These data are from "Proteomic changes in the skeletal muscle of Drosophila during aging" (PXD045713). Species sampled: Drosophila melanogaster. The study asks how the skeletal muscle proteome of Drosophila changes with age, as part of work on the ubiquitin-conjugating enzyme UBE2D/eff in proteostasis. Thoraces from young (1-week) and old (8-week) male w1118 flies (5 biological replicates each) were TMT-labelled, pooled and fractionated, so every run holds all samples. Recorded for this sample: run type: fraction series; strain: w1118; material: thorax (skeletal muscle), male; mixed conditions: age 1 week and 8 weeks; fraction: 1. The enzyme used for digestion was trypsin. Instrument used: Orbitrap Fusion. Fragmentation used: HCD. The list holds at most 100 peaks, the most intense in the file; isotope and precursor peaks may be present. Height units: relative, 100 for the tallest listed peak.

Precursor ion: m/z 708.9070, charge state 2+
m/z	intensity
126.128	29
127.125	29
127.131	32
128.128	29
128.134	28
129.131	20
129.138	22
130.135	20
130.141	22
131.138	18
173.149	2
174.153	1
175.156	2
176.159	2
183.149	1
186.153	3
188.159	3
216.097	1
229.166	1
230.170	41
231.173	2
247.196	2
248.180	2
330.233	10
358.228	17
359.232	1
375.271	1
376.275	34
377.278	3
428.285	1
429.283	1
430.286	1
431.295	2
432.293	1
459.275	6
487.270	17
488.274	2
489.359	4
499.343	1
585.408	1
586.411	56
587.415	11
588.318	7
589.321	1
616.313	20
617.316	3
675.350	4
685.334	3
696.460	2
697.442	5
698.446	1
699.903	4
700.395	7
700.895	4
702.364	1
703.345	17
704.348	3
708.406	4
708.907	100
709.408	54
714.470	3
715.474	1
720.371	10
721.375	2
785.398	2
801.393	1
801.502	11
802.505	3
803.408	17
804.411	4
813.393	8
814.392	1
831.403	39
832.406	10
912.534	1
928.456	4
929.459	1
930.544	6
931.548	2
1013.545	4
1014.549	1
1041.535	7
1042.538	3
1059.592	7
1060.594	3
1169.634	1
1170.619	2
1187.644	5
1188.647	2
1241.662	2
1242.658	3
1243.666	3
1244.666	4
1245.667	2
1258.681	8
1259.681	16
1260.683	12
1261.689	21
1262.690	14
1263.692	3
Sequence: [+229.1629]-QEESQPIK[+229.1629] (very high)
PTMs: a TMT 6/10/11-plex tag on the N-terminus and a TMT 6/10/11-plex tag on K8
Formula: C56[13C]8H107N13[15N]2O20
Calculated mass: 1415.8026 Da
Explained intensity: 85%
Cleavages seen: 7 of 7
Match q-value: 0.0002
Neutral mass: 1415.799 Da
Matched peaks: 126.128 [tag reporter] | 127.125 [tag reporter] | 127.131 [tag reporter] | 128.128 [tag reporter] | 128.134 [tag reporter] | 129.131 [tag reporter] | 129.138 [tag reporter] | 130.135 [tag reporter] | 130.141 [tag reporter] | 131.138 [tag reporter] | 216.097 [int(SQ)] | 230.170 [intact tag] | 231.173 [intact tag iso1] | 330.233 [a1] | 358.228 [b1] | 359.232 [b1 iso1] | 376.275 [y1] | 377.278 [y1 iso1] | 459.275 [a2] | 487.270 [b2] | 488.274 [b2 iso1] | 489.359 [y2] | 586.411 [y3] | 587.415 [y3 iso1] | 588.318 [a3] | 589.321 [a3 iso1] | 616.313 [b3] | 617.316 [b3 iso1] | 675.350 [a4] | 685.334 [b4-H2O] | 696.460 [y4-H2O] | 697.442 [y4-NH3] | 698.446 [y4-NH3 iso1] | 699.903 [precursor-H2O²⁺] | 700.395 [precursor-NH3²⁺] | 700.895 [precursor-NH3²⁺ iso1] | 703.345 [b4] | 704.348 [b4 iso1] | 708.907 [precursor²⁺] | 709.408 [precursor²⁺ iso1] | 714.470 [y4] | 715.474 [y4 iso1] | 801.502 [y5] | 802.505 [y5 iso1] | 803.408 [a5] | 804.411 [a5 iso1] | 813.393 [b5-H2O] | 814.392 [b5-H2O iso1] | 831.403 [b5] | 832.406 [b5 iso1] | 912.534 [y6-H2O] | 928.456 [b6] | 929.459 [b6 iso1] | 930.544 [y6] | 931.548 [y6 iso1] | 1013.545 [a7] | 1014.549 [a7 iso1] | 1041.535 [b7] | 1042.538 [b7 iso1] | 1059.592 [y7] | 1060.594 [y7 iso1]